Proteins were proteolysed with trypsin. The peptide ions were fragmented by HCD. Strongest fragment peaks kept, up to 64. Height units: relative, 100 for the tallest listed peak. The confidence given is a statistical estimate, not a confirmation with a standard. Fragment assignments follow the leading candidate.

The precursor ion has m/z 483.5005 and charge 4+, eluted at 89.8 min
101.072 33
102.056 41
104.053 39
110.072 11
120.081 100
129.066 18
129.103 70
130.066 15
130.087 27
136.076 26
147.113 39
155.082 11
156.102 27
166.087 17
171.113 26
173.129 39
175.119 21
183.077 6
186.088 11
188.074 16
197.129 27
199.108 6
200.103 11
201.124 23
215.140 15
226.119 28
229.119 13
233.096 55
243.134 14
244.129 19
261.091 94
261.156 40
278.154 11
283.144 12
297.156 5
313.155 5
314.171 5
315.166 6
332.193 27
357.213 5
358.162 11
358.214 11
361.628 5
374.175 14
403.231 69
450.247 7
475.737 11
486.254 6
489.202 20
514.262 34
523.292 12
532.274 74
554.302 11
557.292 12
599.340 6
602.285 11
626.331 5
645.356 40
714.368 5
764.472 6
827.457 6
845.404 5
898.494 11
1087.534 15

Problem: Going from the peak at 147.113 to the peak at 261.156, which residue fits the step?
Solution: Observed 114.043, residue mass 114.043, matched to asparagine (N).

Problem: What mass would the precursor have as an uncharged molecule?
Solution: Computed: 1929.973 Da. Method: (m/z − 1.00728) × 4.

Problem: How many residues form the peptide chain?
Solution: Peptide length = 17 residues.

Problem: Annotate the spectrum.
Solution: b2 = 261.091, y5 = 532.274, y1-18 = 129.103, y4 = 403.231, a2 = 233.096, immonium E = 102.056, y2 = 261.156, y6 = 645.356, immonium M = 104.053, y1 = 147.113, y5-18 = 514.262, immonium Q = 101.072, y1-17 = 130.087, y3 = 332.193, internal ID-28 = 201.124, b4 = 489.202, y2-17 = 244.129, internal EI-28 = 215.140, b9 = 1087.534, b3 = 374.175, internal EI = 243.134, internal ID = 229.119, b5 = 602.285, internal AQ = 200.103, internal AN = 186.088, internal EID = 358.162, internal KDLE = 486.254, y3-17 = 315.166, internal LEA = 314.171, internal DLK = 357.213, b7 = 845.404

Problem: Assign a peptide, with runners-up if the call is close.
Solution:
1. MEIDLKDLEAQIEAANK: 0.99

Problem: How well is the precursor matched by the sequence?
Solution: theoretical_mz=483.5002; error=+0.6 ppm.